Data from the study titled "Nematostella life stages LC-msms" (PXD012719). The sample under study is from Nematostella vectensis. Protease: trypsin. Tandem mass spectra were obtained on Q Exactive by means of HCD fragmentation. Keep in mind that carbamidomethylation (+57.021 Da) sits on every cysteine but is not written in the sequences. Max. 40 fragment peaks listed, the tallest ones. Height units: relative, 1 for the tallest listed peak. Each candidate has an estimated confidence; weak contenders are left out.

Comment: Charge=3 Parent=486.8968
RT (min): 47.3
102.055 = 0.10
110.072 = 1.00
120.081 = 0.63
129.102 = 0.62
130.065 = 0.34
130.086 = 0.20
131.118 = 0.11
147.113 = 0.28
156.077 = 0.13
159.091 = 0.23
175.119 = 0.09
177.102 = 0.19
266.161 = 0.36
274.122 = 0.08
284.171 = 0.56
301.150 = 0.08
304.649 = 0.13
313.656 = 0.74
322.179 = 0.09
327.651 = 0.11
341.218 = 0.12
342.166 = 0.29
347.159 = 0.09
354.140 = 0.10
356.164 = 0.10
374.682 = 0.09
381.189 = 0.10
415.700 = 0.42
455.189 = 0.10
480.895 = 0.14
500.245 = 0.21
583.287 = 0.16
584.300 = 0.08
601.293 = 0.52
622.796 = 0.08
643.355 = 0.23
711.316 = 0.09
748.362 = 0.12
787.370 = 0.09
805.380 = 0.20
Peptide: HKDSWGFTTDHK
Posterior probability: 0.99
Modified residues: none; Theoretical neutral mass: 1457.6688 Da; Precursor mass error: -0.1 ppm; Matched intensity: 66%; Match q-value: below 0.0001; Measured neutral mass: 1457.669 Da; Order taken from the database: H1-K2, S4-W5, T9-D10
Assignments: immonium H at 110.072, immonium F at 120.081, y1-H2O at 129.102, y1-NH3 at 130.086, y1 at 147.113, immonium W at 159.091, b2 at 266.161, y2 at 284.171, y5 2+ at 301.150, b5 2+ at 327.651, b6-H2O 2+ at 347.159, int. TDH at 354.140, b6 2+ at 356.164, y6 2+ at 374.682, b3 at 381.189, int. TTDH at 455.189, precursor-H2O 3+ at 480.895, y4 at 500.245, y5-H2O at 583.287, y5 at 601.293, b6 at 711.316, y6 at 748.362, y7-H2O at 787.370, y7 at 805.380